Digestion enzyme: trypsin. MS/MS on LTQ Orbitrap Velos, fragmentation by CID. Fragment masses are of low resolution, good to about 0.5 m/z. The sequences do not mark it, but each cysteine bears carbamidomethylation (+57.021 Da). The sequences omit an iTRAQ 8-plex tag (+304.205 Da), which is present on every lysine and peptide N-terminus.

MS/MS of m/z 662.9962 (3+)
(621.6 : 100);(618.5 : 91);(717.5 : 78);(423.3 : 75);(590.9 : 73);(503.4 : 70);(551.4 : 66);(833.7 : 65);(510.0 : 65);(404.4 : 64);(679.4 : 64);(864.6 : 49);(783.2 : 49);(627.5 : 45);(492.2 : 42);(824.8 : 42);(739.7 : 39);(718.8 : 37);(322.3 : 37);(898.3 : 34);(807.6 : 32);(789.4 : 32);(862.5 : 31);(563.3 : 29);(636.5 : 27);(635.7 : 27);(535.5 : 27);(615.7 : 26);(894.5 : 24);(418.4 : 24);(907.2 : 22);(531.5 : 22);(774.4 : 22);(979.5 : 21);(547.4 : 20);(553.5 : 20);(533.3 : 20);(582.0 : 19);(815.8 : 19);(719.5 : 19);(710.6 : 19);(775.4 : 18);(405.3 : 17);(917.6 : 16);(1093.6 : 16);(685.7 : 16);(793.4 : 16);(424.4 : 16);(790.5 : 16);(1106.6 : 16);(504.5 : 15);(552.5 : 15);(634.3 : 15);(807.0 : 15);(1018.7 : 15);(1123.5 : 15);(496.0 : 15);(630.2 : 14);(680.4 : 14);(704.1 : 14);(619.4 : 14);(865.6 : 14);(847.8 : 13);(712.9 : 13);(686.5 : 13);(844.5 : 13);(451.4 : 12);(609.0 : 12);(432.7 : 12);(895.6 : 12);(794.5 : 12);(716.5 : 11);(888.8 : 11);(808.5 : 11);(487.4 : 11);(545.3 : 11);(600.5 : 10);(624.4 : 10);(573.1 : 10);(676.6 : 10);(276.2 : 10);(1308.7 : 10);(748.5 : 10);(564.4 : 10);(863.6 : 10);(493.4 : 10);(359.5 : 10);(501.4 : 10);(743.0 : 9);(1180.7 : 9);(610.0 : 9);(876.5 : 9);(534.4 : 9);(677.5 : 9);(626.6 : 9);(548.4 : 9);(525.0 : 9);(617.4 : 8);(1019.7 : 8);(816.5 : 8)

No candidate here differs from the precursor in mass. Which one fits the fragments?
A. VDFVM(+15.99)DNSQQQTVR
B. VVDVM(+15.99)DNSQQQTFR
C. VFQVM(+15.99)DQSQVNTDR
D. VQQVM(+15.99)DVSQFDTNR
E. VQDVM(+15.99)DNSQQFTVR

VVDVM(+15.99)DNSQQQTFR, labeled B.

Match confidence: secure, 99%
Marked peaks:
ion	m/z
y(4)^2	276.2
y(2)	322.3
b(1)	404.4
y(3)	423.3
y(3) iso1	424.4
b(2)	503.4
b(2) iso1	504.5
y(4)-H2O	533.3
b(7)^2	547.4
y(4)	551.4
y(4) iso1	552.5
b(8)^2	590.9
b(3)-H2O	600.5
b(3)	618.5
b(3) iso1	619.4
y(5)	679.4
y(5) iso1	680.4
y(11)^2	685.7
b(4)	717.5
y(12)^2	743.0
b(11)^2	783.2
y(6)	807.6
y(6) iso1	808.5
b(12)^2	833.7
b(5)	864.6
b(5) iso1	865.6
y(7)	894.5
y(7) iso1	895.6
b(13)-H2O^2	898.3
b(13)^2	907.2
b(7)	1093.6
y(9)	1123.5
b(8)	1180.7
b(9)	1308.7